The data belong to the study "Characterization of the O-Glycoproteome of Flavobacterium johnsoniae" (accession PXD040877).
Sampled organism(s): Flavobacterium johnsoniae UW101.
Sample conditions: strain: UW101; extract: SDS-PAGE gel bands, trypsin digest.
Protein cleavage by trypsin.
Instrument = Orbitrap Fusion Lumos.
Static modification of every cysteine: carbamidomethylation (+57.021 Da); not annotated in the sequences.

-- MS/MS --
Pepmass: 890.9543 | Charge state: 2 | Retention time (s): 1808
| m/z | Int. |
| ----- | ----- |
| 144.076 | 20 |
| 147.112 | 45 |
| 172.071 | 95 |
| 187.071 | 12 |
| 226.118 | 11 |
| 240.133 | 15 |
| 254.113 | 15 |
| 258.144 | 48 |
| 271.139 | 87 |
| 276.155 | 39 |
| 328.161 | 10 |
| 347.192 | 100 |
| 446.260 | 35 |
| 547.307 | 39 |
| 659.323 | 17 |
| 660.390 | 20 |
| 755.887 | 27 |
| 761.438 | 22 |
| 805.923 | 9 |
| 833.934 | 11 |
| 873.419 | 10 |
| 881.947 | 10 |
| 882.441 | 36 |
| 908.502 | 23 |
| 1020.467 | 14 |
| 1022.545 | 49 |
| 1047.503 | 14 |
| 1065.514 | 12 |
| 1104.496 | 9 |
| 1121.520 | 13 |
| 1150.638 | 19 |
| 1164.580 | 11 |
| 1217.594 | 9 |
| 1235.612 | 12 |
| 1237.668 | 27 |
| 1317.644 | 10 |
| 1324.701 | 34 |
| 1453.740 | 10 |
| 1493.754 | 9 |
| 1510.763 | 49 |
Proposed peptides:
1. NGVGESSKNFTLTVAEK (very strong, 99%)
Monoisotopic mass: 1779.9003 Da
Precursor error: -3.5 ppm
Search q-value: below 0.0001
Protein: PKD domain containing protein (Fjoh_1873, A5FIR6)
Protein's organism: Flavobacterium johnsoniae
Precursor neutral mass: 1779.894 Da
Ions assigned:
  144.076 a2
  147.112 y1
  172.071 b2
  187.071 GE internal
  254.113 b3-NH3
  258.144 y2-H2O
  271.139 b3
  276.155 y2
  328.161 b4
  347.192 y3
  446.260 y4
  547.307 y5
  659.323 b13-H2O++
  660.390 y6
  755.887 y14++
  761.438 y7
  833.934 y16++
  881.947 p-H2O++
  882.441 p-NH3++
  908.502 y8
  1020.467 b10
  1022.545 y9
  1104.496 b11-NH3
  1121.520 b11
  1150.638 y10
  1237.668 y11
  1317.644 b13-H2O
  1324.701 y12
  1453.740 y13
  1493.754 y14-NH3
  1510.763 y14